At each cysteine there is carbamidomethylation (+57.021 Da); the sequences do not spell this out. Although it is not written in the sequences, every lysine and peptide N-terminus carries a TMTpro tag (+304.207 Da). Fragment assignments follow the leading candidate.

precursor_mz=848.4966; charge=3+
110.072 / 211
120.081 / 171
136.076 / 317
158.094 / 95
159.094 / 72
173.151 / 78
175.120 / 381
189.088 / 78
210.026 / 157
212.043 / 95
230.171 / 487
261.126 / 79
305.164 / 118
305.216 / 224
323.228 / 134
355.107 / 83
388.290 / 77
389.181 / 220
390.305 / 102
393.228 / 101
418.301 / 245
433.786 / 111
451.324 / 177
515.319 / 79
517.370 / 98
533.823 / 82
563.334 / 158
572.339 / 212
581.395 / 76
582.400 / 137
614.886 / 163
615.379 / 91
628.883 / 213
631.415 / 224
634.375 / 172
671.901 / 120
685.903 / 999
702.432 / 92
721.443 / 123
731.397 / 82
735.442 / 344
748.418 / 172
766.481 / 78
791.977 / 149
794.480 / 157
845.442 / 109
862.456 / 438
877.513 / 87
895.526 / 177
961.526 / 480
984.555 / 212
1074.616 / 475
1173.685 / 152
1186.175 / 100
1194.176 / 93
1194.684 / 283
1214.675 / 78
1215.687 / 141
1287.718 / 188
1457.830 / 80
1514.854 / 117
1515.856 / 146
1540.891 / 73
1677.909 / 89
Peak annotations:
ion	m/z
y(1)	175.120
y(3)	393.228
y(5)	563.334
y(6)	634.375
y(7)	748.418
y(8)	862.456
y(9)	961.526
y(10)	1074.616
y(11)	1173.685
y(12)	1287.718
y(14)	1457.830
y(15)	1514.854
y(16)	1677.909
b(2)^2	433.786
b(3)^2	515.319
b(5)^2	572.339
b(6)^2	628.883
b(7)^2	685.903
b(8)^2	735.442
b(9)^2	791.977
y(1)-NH3	158.094
y(2)-NH3	305.164
y(7)-NH3	731.397
y(8)-NH3	845.442
immonium F	120.081
immonium Y	136.076
tag ion	305.216
y(15) isotope	1515.856
What it could be:
* KEYGGLNVLVNNAGIAFR (firm, 99%)
Modifications: only the fixed ones | Theoretical neutral mass: 2542.4517 Da | Precursor error: +6.4 ppm | Explained intensity: 56% | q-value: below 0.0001 | From protein: Carbonyl reductase [NADPH] 3 (Cbr3, Q8K354) | Residues: 79-96 | Neutral mass: 2542.468 Da

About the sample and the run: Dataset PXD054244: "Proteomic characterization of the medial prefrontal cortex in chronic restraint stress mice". The sample analysed here came from Mus musculus. Recorded for this sample: material: medial prefrontal cortex. The digestion used trypsin. The instrument used was Orbitrap Fusion Lumos.